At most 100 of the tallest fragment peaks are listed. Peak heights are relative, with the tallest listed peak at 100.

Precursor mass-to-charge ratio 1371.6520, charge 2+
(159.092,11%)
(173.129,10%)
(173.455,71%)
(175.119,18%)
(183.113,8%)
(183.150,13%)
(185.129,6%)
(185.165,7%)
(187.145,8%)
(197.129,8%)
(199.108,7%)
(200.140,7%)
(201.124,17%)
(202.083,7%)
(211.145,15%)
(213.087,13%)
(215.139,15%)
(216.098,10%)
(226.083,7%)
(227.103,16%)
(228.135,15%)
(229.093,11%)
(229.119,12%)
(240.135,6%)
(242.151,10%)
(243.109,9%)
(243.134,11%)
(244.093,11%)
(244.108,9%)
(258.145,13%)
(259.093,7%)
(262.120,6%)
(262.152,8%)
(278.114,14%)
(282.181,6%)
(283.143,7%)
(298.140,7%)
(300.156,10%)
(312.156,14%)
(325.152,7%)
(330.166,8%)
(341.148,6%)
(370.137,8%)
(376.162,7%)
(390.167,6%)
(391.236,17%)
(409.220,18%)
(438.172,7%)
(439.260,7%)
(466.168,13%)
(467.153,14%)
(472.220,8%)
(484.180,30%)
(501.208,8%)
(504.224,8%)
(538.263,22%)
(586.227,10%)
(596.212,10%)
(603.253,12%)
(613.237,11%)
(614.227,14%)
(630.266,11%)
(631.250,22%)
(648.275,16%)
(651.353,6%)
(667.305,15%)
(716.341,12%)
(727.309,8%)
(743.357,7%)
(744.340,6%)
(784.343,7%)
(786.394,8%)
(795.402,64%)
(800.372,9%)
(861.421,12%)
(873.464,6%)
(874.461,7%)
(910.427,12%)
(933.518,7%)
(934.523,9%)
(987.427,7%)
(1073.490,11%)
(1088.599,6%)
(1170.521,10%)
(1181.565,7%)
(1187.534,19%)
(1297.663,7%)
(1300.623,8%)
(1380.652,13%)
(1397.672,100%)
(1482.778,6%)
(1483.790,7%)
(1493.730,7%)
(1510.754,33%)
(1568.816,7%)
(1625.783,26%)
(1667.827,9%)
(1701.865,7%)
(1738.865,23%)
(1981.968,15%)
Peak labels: 175.119 y1 +R | 262.152 y2 +S | 409.220 y3 +F | 538.263 y4 +E | 667.305 y5 +E | 795.402 y6 +K | 910.427 y7 +D | 1073.490 y8 +Y | 1187.534 y9 +N | 1300.623 y10 +I | 1397.672 y11 +P | 1510.754 y12 +L | 1625.783 y13 +D | 1738.865 y14 +L | 1981.968 y16 +GW | 216.098 b3 +SGA | 501.208 b6 +GNN | 648.275 b7 +F | 1380.652 y11-17 | 1493.730 y12-17 | 861.421 y14-17^2+ | 370.137 b5-17 | 484.180 b6-17 | 630.266 b7-18 | 631.250 b7-17 | 800.372 b9-18 | 987.427 b10-17 | 183.150 internal-LP-28 | 200.140 internal-IN-28 | 201.124 internal-LD-28 | 211.145 internal-LP | 228.135 internal-IN | 229.093 internal-NN | 229.119 internal-LD | 240.135 internal-KE-18 | 243.109 internal-AGN | 244.108 internal-GW | 258.145 internal-KE | 259.093 internal-EE | 262.120 internal-NF | 278.114 internal-NY | 376.162 internal-NNF | 472.220 internal-GWLD | 159.092 imm(W)
First choice: SGAGNNFLGWLDLPINYDKEEFSR - 90%
Mods: none; Molecular formula: C124H180N32O39; Error: -7.0 ppm; Share of listed intensity explained: 57%; Species: Fusobacterium nucleatum; Precursor neutral mass: 2741.289 Da; Order taken from the database: S1-A3, G4-N6, G9-W10

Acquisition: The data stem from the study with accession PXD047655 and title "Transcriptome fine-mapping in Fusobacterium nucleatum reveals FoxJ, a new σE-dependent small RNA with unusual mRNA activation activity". Taxonomy: Fusobacterium nucleatum subsp. nucleatum ATCC 23726. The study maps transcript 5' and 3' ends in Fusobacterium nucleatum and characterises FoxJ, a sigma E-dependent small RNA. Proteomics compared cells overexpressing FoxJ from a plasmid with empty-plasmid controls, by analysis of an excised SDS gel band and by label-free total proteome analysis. Conditions of this sample: strain: ATCC 23726; material: cells; genome: NZ_CP028109.1. Digestion protease: trypsin. The fragmentation method was HCD, and the measurements were made on Orbitrap Fusion.